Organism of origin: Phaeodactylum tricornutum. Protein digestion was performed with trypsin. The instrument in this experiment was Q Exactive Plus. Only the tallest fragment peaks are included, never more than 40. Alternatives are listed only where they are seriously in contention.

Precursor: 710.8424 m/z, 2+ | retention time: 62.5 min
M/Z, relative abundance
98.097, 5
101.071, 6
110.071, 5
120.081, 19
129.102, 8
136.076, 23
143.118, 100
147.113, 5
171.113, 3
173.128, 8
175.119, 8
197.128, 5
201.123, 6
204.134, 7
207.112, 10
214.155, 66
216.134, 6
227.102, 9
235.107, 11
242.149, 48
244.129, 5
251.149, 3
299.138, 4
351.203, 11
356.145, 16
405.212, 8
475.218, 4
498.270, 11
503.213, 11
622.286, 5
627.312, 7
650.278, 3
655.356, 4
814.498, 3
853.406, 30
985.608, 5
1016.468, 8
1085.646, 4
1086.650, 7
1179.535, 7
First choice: [+57.0215]-LAYYPEEFFGK
Probability correct: 85%
Modifications: carbamidomethylation on the N-terminus; Monoisotopic mass: 1419.6711 Da; Error: -0.6 ppm; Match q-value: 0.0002; Precursor neutral mass: 1419.670 Da
Fragment ions: [(143.12, "a1"), (214.16, "a2"), (242.15, "b2"), (853.41, "y7"), (136.08, "imm. Y"), (120.08, "imm. F"), (356.15, "internal-PEE"), (503.21, "internal-PEEF"), (235.11, "internal-AY"), (351.20, "y3"), (498.27, "y4"), (207.11, "internal-AY-28"), (227.10, "internal-PE"), (1016.47, "y8"), (129.10, "y1-18"), (405.21, "b3"), (1179.54, "y9"), (627.31, "y5"), (204.13, "y2"), (147.11, "y1"), (650.28, "internal-PEEFF"), (171.11, "b1")]